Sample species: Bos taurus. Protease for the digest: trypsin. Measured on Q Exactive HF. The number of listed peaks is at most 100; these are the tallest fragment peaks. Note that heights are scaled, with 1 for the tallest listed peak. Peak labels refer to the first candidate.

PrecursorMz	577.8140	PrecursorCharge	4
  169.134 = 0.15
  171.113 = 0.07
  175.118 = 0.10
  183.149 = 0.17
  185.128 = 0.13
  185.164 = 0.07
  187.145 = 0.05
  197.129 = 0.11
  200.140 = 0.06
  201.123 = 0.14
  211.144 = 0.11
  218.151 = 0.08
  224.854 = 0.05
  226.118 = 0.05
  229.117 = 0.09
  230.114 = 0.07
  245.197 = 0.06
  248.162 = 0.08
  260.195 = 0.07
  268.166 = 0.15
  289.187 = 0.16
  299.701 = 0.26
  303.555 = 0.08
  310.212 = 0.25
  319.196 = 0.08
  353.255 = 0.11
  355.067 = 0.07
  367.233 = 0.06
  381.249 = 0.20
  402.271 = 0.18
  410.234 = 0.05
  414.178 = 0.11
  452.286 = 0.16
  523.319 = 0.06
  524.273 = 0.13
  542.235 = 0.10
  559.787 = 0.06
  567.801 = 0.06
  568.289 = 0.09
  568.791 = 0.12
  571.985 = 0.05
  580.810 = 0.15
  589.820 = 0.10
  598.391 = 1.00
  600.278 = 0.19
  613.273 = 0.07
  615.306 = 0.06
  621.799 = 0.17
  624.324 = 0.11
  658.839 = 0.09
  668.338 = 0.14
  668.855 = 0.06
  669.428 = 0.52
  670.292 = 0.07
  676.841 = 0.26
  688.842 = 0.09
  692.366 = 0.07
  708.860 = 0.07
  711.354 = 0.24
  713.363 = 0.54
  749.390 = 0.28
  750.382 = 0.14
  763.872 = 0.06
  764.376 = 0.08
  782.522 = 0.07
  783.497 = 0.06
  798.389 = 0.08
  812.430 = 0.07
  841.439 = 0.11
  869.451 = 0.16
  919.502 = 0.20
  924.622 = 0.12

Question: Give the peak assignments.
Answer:
y2 218.15
y3 289.19
y4 402.27
y6 598.39
y6++ 299.70
y7 669.43
y8 782.52
b3 414.18
b4 542.24
b5 613.27
b6 670.29
b7 798.39
b11++ 589.82
b12++ 676.84
b13++ 763.87
y2-H2O 200.14
y2-NH3 201.12
b10-H2O++ 524.27
b11-H2O++ 580.81
b12-NH3++ 668.34
internal PIG 268.17
internal PVL 310.21
internal PIGL 381.25
internal PVLAA 452.29
b13++ isotope 764.38

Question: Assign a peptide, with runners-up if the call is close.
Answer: EFHQAGKPIGLC(+71.04)C(+71.04)IAPVLAAK [99%]

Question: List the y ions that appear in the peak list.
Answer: y2, y3, y4, y6, y7 and y8.